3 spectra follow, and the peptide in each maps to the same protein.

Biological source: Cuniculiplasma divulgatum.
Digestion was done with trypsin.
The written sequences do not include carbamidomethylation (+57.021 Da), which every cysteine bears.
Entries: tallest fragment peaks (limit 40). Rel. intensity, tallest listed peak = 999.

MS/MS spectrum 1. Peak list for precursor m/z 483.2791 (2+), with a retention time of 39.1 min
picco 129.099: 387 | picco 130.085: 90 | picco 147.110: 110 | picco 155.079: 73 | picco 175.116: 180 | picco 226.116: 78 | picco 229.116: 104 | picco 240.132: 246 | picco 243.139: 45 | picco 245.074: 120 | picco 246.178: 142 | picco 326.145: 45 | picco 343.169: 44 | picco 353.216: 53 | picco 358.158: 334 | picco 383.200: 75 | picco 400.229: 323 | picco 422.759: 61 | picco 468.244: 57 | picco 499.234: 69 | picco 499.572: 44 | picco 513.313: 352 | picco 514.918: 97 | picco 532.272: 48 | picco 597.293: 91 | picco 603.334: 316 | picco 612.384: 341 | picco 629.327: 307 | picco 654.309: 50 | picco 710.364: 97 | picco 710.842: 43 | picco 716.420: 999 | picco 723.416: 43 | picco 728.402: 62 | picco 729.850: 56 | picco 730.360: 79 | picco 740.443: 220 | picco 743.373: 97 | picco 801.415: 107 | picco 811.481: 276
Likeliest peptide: GPAQVIPAGR [99%]
Assigned peaks:
175.116  y1
400.229  y4
513.313  y5
612.384  y6
740.443  y7
811.481  y8
155.079  b2
226.116  b3
383.200  y4-NH3
723.416  y7-NH3
716.420  b8-H2O

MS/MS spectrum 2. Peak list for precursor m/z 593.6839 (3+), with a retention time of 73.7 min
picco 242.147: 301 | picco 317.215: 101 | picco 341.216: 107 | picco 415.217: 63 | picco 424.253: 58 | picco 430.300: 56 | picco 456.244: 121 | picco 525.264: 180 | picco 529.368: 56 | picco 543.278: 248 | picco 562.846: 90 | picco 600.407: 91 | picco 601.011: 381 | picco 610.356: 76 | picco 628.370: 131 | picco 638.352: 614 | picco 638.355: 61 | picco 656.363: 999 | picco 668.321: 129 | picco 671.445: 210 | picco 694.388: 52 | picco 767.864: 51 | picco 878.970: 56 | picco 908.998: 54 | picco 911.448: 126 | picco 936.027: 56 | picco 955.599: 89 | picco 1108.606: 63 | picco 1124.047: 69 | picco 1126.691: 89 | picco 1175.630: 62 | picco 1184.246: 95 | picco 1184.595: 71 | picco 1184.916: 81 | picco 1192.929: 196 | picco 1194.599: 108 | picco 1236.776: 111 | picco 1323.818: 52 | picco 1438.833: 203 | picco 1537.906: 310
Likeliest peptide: IQVDSIPAGNIAAVIGLK [99%]
Assigned peaks:
317.215  y3
430.300  y4
529.368  y5
600.407  y6
671.445  y7
955.599  y10
1236.776  y13
1323.818  y14
1438.833  y15
1537.906  y16
242.147  b2
341.216  b3
456.244  b4
543.278  b5
656.363  b6
1108.606  b11
525.264  b5-H2O
638.352  b6-H2O
628.370  a6
415.217  internal VDSI

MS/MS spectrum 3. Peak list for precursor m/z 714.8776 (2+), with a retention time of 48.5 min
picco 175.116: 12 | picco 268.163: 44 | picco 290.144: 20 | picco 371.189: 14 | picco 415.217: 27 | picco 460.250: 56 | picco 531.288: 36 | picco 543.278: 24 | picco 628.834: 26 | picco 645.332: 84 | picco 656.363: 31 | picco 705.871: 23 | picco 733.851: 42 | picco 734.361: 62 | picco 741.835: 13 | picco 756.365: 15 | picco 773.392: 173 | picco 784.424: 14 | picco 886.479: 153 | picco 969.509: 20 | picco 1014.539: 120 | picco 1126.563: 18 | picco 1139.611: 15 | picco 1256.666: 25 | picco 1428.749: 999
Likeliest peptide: ATIEQLQNAGIDR [99%]
Assigned peaks:
175.116  y1
290.144  y2
460.250  y4
531.288  y5
645.332  y6
773.392  y7
886.479  y8
1014.539  y9
1256.666  y11
628.834  y11²⁺
415.217  b4
543.278  b5
656.363  b6
784.424  b7
969.509  b9
1139.611  b11
756.365  y7-NH3
1126.563  y10-NH3
268.163  b3-H2O
705.871  prec-H2O²⁺
1428.749  prec

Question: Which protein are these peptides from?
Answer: Elongation factor 2 (fusA, A0A1N5VJN9).

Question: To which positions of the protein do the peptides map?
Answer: IQVDSIPAGNIAAVIGLK (347-364), ATIEQLQNAGIDR (519-531), GPAQVIPAGR (601-610).

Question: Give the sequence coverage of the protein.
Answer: 41 of the 733 residues, or 6%.